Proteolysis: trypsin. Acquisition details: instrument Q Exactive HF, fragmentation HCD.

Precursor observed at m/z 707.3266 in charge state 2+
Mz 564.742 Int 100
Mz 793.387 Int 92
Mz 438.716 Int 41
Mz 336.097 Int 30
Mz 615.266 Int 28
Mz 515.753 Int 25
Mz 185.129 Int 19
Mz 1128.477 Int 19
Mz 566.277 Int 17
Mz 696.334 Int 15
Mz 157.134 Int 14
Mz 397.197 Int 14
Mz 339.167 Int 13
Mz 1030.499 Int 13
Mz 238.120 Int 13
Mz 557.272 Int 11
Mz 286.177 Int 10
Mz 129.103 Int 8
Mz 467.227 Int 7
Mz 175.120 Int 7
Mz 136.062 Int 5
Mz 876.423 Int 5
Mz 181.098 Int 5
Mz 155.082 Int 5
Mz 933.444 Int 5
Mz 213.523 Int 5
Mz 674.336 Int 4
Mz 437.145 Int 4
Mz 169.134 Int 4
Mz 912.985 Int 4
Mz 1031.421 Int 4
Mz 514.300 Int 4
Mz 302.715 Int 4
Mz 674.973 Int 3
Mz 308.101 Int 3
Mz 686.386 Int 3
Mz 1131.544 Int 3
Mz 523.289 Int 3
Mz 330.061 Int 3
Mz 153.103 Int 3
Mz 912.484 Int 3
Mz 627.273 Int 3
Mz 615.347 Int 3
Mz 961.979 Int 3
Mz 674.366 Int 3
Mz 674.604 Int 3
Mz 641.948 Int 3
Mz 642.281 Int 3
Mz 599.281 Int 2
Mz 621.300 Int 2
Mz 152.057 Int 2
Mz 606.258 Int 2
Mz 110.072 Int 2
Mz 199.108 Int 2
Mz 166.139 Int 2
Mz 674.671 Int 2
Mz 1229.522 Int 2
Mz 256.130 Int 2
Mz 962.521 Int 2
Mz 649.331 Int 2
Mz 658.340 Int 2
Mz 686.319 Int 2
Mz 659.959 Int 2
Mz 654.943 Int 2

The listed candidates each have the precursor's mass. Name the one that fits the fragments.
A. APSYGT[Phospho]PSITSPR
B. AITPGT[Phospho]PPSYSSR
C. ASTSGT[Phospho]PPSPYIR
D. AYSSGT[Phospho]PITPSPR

Final answer: B, AITPGT[Phospho]PPSYSSR.

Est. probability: 0.99
Ions assigned:
y1	175.120
y5	599.281
y6	696.334
y7	793.387
y7++	397.197
y9	1031.421
y10	1128.477
y10++	564.742
y11	1229.522
y11++	615.266
b2	185.129
b3	286.177
y8-H3PO4	876.423
y8-H3PO4++	438.716
y9-H3PO4	933.444
y9-H3PO4++	467.227
y10-H3PO4	1030.499
y10-H3PO4++	515.753
y11-H3PO4	1131.544
y11-H3PO4++	566.277
y11-H2O++	606.258
b6-H3PO4	523.289
a2	157.134
precursor-H3PO4++	658.340
internal-PG	155.082
internal-TP-H2O	181.098
internal-TP	199.108
internal-TPG-H2O	238.120
internal-TPG	256.130
internal-PGT[Phospho]	336.097
internal-TPGT[Phospho]	437.145